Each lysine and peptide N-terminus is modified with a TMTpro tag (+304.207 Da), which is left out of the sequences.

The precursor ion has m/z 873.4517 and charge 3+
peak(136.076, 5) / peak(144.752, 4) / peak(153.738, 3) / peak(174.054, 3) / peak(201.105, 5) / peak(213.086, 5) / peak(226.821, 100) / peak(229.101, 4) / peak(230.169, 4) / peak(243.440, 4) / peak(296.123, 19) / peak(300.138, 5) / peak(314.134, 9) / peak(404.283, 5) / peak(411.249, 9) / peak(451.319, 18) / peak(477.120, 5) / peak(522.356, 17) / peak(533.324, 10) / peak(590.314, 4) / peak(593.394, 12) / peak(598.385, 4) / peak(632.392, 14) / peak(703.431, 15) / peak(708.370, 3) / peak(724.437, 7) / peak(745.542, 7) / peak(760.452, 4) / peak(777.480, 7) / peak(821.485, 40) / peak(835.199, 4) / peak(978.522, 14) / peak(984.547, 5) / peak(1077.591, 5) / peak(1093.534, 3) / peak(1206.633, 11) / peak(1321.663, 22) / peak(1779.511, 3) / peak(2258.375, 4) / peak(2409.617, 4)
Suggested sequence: VEVAGW(diox)VEDPDTYPMAAK
ID confidence: 0.90
Mods: dioxidation on W6
Cleavages seen: 15 of 17
Precursor neutral mass: 2617.333 Da
Residues the ladder does not order: P10-T12
Ion assignments:
peak(136.076, 5) Imm-Y / peak(144.752, 4) ? / peak(153.738, 3) ? / peak(174.054, 3) ? / peak(201.105, 5) internal PM-CO / peak(213.086, 5) internal DP / peak(226.821, 100) ? / peak(229.101, 4) internal PM / peak(230.169, 4) ? / peak(243.440, 4) ? / peak(296.123, 19) internal PDT-H2O / peak(300.138, 5) internal PMA / peak(314.134, 9) internal PDT / peak(404.283, 5) b1 / peak(411.249, 9) y5^2 / peak(451.319, 18) y1 / peak(477.120, 5) ? / peak(522.356, 17) y2 / peak(533.324, 10) b2 / peak(590.314, 4) ? / peak(593.394, 12) y3 / peak(598.385, 4) ? / peak(632.392, 14) b3 / peak(703.431, 15) b4 / peak(708.370, 3) ? / peak(724.437, 7) y4 / peak(745.542, 7) ? / peak(760.452, 4) b5 / peak(777.480, 7) ? / peak(821.485, 40) y5 / peak(835.199, 4) ? / peak(978.522, 14) b6 / peak(984.547, 5) y6 / peak(1077.591, 5) b7 / peak(1093.534, 3) ? / peak(1206.633, 11) b8 / peak(1321.663, 22) b9 / peak(1779.511, 3) ? / peak(2258.375, 4) ? / peak(2409.617, 4) ?

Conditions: The protein sample was treated with trypsin for digestion. The spectra were recorded on Orbitrap Fusion Lumos.